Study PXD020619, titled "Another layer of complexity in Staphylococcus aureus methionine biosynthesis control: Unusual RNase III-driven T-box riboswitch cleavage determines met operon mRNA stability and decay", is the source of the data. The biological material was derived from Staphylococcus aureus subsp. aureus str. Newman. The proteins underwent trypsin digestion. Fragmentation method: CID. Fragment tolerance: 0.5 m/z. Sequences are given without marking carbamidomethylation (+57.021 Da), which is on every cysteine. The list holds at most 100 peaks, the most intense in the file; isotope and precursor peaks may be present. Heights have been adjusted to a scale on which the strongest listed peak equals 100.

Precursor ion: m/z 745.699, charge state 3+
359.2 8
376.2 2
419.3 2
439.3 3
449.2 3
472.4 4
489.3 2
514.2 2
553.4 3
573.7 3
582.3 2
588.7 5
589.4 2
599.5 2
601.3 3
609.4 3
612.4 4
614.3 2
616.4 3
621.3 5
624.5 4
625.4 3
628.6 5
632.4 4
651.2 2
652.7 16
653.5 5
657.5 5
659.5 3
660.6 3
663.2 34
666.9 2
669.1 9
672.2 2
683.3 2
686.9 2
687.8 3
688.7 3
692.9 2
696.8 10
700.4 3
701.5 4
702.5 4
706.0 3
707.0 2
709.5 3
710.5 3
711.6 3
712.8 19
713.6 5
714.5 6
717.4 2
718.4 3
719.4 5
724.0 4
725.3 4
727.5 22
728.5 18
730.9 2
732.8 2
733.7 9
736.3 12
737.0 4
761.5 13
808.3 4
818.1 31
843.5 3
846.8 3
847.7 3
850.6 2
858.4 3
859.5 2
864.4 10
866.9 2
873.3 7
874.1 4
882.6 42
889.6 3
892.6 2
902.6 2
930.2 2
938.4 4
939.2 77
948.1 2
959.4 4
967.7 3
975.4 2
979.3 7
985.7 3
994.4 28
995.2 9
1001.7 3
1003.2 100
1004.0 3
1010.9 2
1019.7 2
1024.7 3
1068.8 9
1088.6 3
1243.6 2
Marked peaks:
419.3: y4+
621.3: y6+ +SD
864.4: y8+ +NE
696.8: y13++
761.5: y14++ +E
818.1: y15++ +I
882.6: y16++ +E
939.2: y17++ +L
1003.2: y18++ +Q
669.1: y18+++
1068.8: y19++ +M
712.8: y19+++
359.2: b3+ +VMQ
472.4: b4+ +L
601.3: b5+ +E
714.5: b6+ +I
843.5: b7+ +E
1243.6: b11+
663.2: y18-H2O+++
994.4: y18-H2O++ or y18-NH3++
Likeliest peptide: VMQLEIEESALKNESDNASK
Estimated confidence: 99%
PTMs: none
Monoisotopic mass: 2234.0736 Da
Share of listed intensity explained: 57%
Backbone bonds with an ion: 11 of 19
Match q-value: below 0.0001
Protein: Chaperone protein ClpB (clpB, Q99VB5)
Residues: 418-437
Stretches of unproven order: E8-L11, N13-E14, S15-D16, N17-K20